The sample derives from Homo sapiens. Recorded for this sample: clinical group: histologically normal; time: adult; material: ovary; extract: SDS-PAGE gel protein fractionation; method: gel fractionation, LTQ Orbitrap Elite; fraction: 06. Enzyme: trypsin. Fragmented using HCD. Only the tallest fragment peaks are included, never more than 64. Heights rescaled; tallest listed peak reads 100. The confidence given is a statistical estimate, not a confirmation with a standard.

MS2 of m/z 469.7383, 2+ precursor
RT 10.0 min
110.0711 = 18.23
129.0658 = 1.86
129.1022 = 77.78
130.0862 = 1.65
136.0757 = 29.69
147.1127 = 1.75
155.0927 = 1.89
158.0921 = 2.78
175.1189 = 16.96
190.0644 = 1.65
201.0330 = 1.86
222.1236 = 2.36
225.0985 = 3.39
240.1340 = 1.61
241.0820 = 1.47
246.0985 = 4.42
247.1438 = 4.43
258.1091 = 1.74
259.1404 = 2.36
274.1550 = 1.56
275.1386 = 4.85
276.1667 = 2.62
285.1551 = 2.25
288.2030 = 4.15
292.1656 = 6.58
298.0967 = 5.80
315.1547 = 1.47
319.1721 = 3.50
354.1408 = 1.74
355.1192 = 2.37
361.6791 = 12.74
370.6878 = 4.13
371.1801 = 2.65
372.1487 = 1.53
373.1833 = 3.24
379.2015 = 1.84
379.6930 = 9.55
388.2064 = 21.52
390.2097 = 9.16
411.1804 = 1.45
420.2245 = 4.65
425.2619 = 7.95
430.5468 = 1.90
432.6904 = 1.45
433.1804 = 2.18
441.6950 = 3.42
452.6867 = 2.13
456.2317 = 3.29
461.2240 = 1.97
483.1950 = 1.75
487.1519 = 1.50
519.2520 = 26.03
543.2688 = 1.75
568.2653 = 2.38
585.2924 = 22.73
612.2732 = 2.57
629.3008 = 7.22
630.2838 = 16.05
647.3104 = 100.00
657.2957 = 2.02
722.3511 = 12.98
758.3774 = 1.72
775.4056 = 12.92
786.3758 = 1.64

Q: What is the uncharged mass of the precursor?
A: Neutral mass: 937.462 Da; formula: (m/z − 1.00728) × 2.

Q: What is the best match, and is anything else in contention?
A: YKQENTR
P(correct): 0.99
Next best: none in contention

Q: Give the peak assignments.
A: 136.0757 imm Y; 158.0921 y1-NH3; 175.1189 y1; 258.1091 int(QE); 259.1404 y2-NH3; 274.1550 b2-H2O; 275.1386 b4(2+); 276.1667 y2; 292.1656 b2; 315.1547 y5-H2O(2+); 354.1408 int(QEN-H2O); 372.1487 int(QEN); 373.1833 y3-NH3; 379.2015 y6-H2O(2+); 379.6930 y6-NH3(2+); 388.2064 y6(2+); 390.2097 y3; 420.2245 b3; 461.2240 precursor-NH3(2+); 519.2520 y4; 629.3008 y5-H2O; 630.2838 y5-NH3; 647.3104 y5; 758.3774 y6-NH3; 775.4056 y6

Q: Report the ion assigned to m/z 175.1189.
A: m/z 175.1189 is identified as y1, representing the last residue (R), charge 1+.

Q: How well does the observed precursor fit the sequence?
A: Against the calculated m/z of 469.7381, the error is +0.3 ppm.